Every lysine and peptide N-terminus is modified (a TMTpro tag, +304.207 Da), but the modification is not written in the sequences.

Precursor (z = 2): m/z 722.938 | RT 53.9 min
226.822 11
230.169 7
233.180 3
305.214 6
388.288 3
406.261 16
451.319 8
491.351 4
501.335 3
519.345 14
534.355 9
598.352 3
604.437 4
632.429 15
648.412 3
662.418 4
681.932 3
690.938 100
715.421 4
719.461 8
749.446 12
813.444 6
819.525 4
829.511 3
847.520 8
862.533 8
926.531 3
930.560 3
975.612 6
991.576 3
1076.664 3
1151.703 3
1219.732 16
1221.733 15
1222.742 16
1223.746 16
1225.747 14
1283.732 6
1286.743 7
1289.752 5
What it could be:
1. TILSQM(+15.99)K	99%
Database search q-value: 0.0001
Taxon: Bdellovibrio bacteriovorus
Observed mass: 1443.861 Da
Stretches of unproven order: none
Peak assignments: tag ion (305.21), b1+ (406.26), y1+ (451.32), a2+ (491.35), b2-H2O+ (501.34), b2+ (519.35), y2-CH4SO+ (534.36), y2+ (598.35), a3+ (604.44), b3+ (632.43), y3-CH4SO+ (662.42), prec-CH4SO++ (690.94), b4+ (719.46), y4-CH4SO+ (749.45), y4+ (813.44), a5+ (819.53), b5-H2O+ (829.51), b5+ (847.52), y5-CH4SO+ (862.53), y5+ (926.53), b6-CH4SO+ (930.56), y6-CH4SO+ (975.61)

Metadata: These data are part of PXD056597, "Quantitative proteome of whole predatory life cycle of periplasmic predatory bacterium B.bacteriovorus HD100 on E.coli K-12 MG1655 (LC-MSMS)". organism=Bdellovibrio bacteriovorus HD100. Experimental condition: strain: HD100 and K-12 MG1655; material: cell pellet; genotype: wild type; medium: Ca/HEPES buffer. Cleavage enzyme: trypsin. Measured on Orbitrap Fusion Lumos.